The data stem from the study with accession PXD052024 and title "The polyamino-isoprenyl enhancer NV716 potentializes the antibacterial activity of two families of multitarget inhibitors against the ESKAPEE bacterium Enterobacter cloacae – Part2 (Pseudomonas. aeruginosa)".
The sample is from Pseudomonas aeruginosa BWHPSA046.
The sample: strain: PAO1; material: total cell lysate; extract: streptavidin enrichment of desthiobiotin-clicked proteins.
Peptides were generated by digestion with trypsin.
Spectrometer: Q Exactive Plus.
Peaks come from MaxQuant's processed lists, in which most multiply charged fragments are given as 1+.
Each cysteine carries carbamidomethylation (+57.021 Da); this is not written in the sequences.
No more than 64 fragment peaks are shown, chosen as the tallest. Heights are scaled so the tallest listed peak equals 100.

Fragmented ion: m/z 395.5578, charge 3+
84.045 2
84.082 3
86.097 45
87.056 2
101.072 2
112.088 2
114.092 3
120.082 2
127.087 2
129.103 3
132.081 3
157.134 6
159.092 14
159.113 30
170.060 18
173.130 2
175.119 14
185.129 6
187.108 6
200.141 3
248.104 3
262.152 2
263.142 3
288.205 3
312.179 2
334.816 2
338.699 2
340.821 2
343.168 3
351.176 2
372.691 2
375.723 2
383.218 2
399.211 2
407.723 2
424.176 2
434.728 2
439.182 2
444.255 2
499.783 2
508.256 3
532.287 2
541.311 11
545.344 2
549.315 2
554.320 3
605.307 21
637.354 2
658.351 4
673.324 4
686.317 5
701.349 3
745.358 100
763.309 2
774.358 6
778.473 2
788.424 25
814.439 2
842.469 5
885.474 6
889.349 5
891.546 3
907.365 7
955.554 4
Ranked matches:
* SVIAIM[+15.9949]K[+43.0058]AHR (prob. 75%)
Neutral mass: 1183.652 Da
Peak annotations: 175.119 is y1+, 312.179 is y2+, 383.218 is y3+, 554.320 is y4+, 701.349 is y5+, 351.176 is y5++, 814.439 is y6+, 407.723 is y6++, 885.474 is y7+, 499.783 is y8++, 549.315 is y9++, 187.108 is b2+, 637.354 is y5-CH4SO+, 375.723 is y6-CH4SO++, 399.211 is y6-NH3++, 434.728 is y7-NH3++, 159.113 is a2+, 86.097 is Imm-L/I, 112.088 is Imm-R-NH3